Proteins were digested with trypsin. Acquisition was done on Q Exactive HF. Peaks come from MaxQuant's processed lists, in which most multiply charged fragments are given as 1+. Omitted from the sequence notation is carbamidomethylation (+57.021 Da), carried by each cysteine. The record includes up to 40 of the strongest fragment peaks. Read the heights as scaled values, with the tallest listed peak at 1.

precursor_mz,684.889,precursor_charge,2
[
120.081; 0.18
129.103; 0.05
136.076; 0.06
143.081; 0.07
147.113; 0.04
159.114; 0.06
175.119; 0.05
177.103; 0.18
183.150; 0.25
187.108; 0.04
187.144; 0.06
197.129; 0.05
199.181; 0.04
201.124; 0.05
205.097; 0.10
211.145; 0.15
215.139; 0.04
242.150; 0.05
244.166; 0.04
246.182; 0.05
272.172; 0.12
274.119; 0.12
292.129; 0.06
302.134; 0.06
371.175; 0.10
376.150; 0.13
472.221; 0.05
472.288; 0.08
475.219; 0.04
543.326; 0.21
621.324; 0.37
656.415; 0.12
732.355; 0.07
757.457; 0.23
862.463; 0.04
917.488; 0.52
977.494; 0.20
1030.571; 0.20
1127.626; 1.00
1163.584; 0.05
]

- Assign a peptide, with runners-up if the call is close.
  #1 AAVPLCTIASIPR [confident, 99%]

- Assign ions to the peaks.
  y10 = 1127.63, y8 = 917.49, int. PL-CO = 183.15, y7 = 757.46, y5 = 543.33, y9 = 1030.57, int. PL = 211.15, y6 = 656.42, y2 = 272.17, int. PLC = 371.18, y4 = 472.29, b2 = 143.08, int. TI-CO = 187.14, y1 = 175.12, int. VP = 197.13, int. PLCT = 472.22, b3 = 242.15, int. SI = 201.12, int. TI = 215.14